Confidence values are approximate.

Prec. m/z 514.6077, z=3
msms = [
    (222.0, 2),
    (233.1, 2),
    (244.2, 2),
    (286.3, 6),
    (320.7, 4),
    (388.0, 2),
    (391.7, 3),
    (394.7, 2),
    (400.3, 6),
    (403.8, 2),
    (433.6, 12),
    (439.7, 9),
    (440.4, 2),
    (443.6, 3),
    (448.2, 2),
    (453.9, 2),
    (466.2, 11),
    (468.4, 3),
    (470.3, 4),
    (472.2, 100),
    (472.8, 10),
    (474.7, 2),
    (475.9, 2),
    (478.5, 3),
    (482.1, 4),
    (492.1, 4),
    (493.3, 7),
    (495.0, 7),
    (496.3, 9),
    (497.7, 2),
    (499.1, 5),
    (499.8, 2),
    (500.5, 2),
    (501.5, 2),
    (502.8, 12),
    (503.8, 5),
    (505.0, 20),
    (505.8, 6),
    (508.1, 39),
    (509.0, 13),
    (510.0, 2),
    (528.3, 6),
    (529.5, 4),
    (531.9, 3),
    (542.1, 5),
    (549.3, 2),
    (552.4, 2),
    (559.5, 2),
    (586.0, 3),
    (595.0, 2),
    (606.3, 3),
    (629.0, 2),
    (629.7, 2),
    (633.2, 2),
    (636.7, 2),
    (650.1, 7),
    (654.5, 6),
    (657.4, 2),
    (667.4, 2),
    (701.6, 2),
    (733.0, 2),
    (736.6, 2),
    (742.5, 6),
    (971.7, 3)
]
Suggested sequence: unassigned
Measured neutral mass: 1540.801 Da

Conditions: The material is from Rhizobium johnstonii 3841. Proteolytic enzyme: trypsin. The instrument in this experiment was LTQ Orbitrap; ions were fragmented by CID. Fragment m/z values are accurate only to about 0.5.